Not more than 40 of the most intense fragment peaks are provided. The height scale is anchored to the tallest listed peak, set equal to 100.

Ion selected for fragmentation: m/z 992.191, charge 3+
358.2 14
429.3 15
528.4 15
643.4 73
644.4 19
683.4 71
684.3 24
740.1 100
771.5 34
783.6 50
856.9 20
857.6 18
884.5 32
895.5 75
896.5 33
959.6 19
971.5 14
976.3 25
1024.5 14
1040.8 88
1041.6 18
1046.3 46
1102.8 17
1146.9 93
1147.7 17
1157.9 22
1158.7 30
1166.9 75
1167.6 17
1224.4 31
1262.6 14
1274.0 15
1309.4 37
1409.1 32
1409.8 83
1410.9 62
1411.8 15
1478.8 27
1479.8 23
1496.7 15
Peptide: [+229.1629]-QAVDQISSGFFSPK[+229.1629]EPDC[+57.0215]FK[+229.1629] - 99%
Chemical formula: C126[13C]12H211N28[15N]3O39S | Calculated mass: 2973.5515 Da | Share of listed intensity explained: 85% | Bonds covered: 13 of 19 | Species: Homo sapiens | Residues whose order the peaks leave open: S8-F10, P13-K14, P16-D17, C18-K20
Annotated peaks: y3 683.4 | y5 895.5 | y6 1024.5 | y9 2+ 783.6 | y10 2+ 856.9 | y14 2+ 1046.3 | y15 2+ 1102.8 | y16 2+ 1166.9 | y17 2+ 1224.4 | y18 2+ 1274.0 | y19 2+ 1309.4 | b1 358.2 | b2 429.3 | b3 528.4 | b4 643.4 | b5 771.5 | b6 884.5 | b7 971.5 | b10 1262.6 | b11 1409.8 | b12 1496.7 | b14 2+ 976.3 | b15 2+ 1040.8 | b17 2+ 1146.9 | b12-H2O 2+ or y8 2+ 740.1 | y8 or b12-H2O 1478.8 | b4 13C 644.4 | y3 13C 684.3 | y5 13C 896.5 | b11 13C 1410.9

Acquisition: The sample is from Homo sapiens. Experimental condition: fraction: 17. The digestion used trypsin. MS instrument: Orbitrap Fusion Lumos | fragmentation: CID. Fragment tolerance: 0.5 m/z.